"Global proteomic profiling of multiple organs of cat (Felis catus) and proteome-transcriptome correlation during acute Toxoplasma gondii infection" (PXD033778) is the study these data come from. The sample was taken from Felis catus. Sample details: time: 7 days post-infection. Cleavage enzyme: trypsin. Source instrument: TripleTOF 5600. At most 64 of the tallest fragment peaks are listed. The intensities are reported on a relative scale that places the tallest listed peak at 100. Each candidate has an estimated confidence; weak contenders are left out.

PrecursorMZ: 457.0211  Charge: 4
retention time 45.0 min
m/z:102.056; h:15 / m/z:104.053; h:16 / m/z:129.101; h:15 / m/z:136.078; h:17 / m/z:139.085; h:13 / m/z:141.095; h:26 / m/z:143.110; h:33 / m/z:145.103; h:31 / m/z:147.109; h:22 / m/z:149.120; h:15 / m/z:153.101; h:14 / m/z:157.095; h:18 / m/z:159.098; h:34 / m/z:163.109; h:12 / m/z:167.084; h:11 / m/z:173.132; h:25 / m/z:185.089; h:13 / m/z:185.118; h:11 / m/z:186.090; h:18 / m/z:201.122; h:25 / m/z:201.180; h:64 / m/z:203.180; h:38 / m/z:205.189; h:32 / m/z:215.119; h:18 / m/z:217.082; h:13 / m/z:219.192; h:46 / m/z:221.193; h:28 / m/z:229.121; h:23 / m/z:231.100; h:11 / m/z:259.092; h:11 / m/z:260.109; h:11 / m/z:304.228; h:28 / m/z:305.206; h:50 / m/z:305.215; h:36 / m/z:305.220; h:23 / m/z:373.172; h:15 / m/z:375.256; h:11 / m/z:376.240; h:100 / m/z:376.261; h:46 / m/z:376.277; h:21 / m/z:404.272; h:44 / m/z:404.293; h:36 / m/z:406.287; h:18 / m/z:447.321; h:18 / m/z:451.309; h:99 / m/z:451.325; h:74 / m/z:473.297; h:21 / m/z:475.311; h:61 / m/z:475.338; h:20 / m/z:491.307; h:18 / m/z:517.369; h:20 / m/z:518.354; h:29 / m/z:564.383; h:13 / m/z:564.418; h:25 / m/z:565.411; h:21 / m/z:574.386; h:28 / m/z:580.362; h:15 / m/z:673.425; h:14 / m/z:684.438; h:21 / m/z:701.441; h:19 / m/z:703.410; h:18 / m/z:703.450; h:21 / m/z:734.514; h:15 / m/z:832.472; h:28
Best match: [+304.2054]-AVVEEMQGLLK[+304.2054] (90%)
Mods: an iTRAQ 8-plex tag on the N-terminus and an iTRAQ 8-plex tag on K11; Share of listed intensity explained: 17%; Bond coverage: 5 of 10; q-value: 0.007; Measured neutral mass: 1824.055 Da
Peak annotations:
m/z:102.056; h:15; annotation:Imm-E / m/z:104.053; h:16; annotation:Imm-M / m/z:129.101; h:15; annotation:? / m/z:136.078; h:17; annotation:? / m/z:139.085; h:13; annotation:? / m/z:141.095; h:26; annotation:? / m/z:143.110; h:33; annotation:? / m/z:145.103; h:31; annotation:? / m/z:147.109; h:22; annotation:? / m/z:149.120; h:15; annotation:? / m/z:153.101; h:14; annotation:? / m/z:157.095; h:18; annotation:? / m/z:159.098; h:34; annotation:? / m/z:163.109; h:12; annotation:? / m/z:167.084; h:11; annotation:? / m/z:173.132; h:25; annotation:? / m/z:185.089; h:13; annotation:? / m/z:185.118; h:11; annotation:? / m/z:186.090; h:18; annotation:? / m/z:201.122; h:25; annotation:? / m/z:201.180; h:64; annotation:? / m/z:203.180; h:38; annotation:? / m/z:205.189; h:32; annotation:? / m/z:215.119; h:18; annotation:? / m/z:217.082; h:13; annotation:? / m/z:219.192; h:46; annotation:? / m/z:221.193; h:28; annotation:? / m/z:229.121; h:23; annotation:? / m/z:231.100; h:11; annotation:? / m/z:259.092; h:11; annotation:? / m/z:260.109; h:11; annotation:? / m/z:304.228; h:28; annotation:? / m/z:305.206; h:50; annotation:? / m/z:305.215; h:36; annotation:intact tag / m/z:305.220; h:23; annotation:? / m/z:373.172; h:15; annotation:? / m/z:375.256; h:11; annotation:? / m/z:376.240; h:100; annotation:? / m/z:376.261; h:46; annotation:? / m/z:376.277; h:21; annotation:? / m/z:404.272; h:44; annotation:? / m/z:404.293; h:36; annotation:? / m/z:406.287; h:18; annotation:? / m/z:447.321; h:18; annotation:a2 / m/z:451.309; h:99; annotation:? / m/z:451.325; h:74; annotation:y1 / m/z:473.297; h:21; annotation:? / m/z:475.311; h:61; annotation:b2 / m/z:475.338; h:20; annotation:? / m/z:491.307; h:18; annotation:? / m/z:517.369; h:20; annotation:? / m/z:518.354; h:29; annotation:? / m/z:564.383; h:13; annotation:? / m/z:564.418; h:25; annotation:? / m/z:565.411; h:21; annotation:? / m/z:574.386; h:28; annotation:b3 / m/z:580.362; h:15; annotation:? / m/z:673.425; h:14; annotation:? / m/z:684.438; h:21; annotation:? / m/z:701.441; h:19; annotation:? / m/z:703.410; h:18; annotation:? / m/z:703.450; h:21; annotation:? / m/z:734.514; h:15; annotation:y4 / m/z:832.472; h:28; annotation:b5